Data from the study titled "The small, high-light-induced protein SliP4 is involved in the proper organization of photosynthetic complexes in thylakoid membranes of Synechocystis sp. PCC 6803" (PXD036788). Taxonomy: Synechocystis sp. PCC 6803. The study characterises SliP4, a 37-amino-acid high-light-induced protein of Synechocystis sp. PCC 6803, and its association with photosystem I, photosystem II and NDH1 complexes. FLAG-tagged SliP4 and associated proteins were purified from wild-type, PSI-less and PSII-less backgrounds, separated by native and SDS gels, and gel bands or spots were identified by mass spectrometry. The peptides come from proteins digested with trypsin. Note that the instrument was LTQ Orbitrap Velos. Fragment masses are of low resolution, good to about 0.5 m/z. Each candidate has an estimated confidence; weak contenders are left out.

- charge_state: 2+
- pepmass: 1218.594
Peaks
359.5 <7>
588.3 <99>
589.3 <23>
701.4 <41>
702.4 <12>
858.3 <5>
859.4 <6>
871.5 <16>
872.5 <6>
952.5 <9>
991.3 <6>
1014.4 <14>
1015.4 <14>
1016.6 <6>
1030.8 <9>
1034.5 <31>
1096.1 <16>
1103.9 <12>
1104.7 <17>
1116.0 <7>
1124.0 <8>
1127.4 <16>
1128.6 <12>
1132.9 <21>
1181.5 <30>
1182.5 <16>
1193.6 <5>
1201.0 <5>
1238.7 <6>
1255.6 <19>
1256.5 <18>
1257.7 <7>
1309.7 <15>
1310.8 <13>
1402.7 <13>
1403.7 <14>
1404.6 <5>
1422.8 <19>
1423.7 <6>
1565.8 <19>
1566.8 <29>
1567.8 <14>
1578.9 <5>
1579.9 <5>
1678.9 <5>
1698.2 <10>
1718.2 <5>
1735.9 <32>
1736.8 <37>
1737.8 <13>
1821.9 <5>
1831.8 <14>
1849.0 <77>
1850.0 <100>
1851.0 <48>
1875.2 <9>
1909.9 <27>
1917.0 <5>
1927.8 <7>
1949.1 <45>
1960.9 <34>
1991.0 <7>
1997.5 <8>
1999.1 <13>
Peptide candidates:
#1 GNDQEAKDGVLQFYGLLPNFGPG (0.99)
Matched intensity: 64%; Residues the ladder does not order: G1-A6, K7-D8, G9-V10, G15-L16, P18-N19, F20-G23
Fragment assignments: y6 at 588.3; y6+i at 589.3; y7 at 701.4; y7+i at 702.4; b8 at 858.3; y9 at 871.5; y9+i at 872.5; b10 at 1014.4; b19²⁺ at 1030.8; y10 at 1034.5; b11 at 1127.4; b11+i at 1128.6; y21²⁺ or b21²⁺ at 1132.9; y11 at 1181.5; y11+i at 1182.5; b12-NH3 at 1238.7; b12 at 1255.6; b12+i at 1256.5; y12 at 1309.7; y12+i at 1310.8; b13 at 1402.7; b13+i at 1403.7; y13 at 1422.8; y13+i at 1423.7; b14 at 1565.8; y15 at 1578.9; y15+i at 1579.9; b16 at 1735.9; b16+i at 1736.8; y17 at 1821.9; b17 at 1849.0; b17+i at 1850.0